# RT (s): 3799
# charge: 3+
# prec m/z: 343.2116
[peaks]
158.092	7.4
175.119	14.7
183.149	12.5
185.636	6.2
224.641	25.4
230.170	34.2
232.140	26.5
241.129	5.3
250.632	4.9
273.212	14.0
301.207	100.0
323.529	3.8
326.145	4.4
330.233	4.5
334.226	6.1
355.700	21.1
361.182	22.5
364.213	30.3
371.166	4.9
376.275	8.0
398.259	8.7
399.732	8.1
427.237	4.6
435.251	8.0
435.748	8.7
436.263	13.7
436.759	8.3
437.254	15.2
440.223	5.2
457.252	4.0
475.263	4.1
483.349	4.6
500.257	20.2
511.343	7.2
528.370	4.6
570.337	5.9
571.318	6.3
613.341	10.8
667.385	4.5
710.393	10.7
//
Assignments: y1 at 175.119; y2 at 232.140; y3 at 361.182; y6++ at 364.213; b1 at 301.207; b2 at 398.259; b3 at 511.343; b4++ at 334.226; y1-NH3 at 158.092; y4-NH3 at 500.257; y4-NH3++ at 250.632; y5-NH3 at 613.341; y6-NH3 at 710.393; y6-NH3++ at 355.700; a1 at 273.212; a3 at 483.349; whole tag at 230.170
Top candidate: [TMT6plex]-APIREGR
Estimated confidence: 99%
PTMs: a TMT 6/10/11-plex tag on the N-terminus; Elemental formula: C41[13C]4H79N14[15N]O12; Intensity explained: 66%; From protein: Torsin-1A-interacting protein 1 (TOR1AIP1, Q5JTV8); Organism: Homo sapiens; Neutral mass: 1026.613 Da; Stretches of unproven order: none

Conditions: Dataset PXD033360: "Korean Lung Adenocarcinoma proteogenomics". This one is from Homo sapiens. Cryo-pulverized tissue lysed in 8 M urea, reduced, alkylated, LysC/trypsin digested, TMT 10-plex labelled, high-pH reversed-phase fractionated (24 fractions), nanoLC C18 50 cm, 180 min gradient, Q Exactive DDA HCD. Experimental condition: material: lung tissue; clinical group: never-smoker lung adenocarcinoma without EGFR or ALK alteration; extract: tryptic peptides, high-pH reversed-phase fraction, global proteome; fraction: 10. Digestion: trypsin. Spectra were recorded on Q Exactive using HCD fragmentation.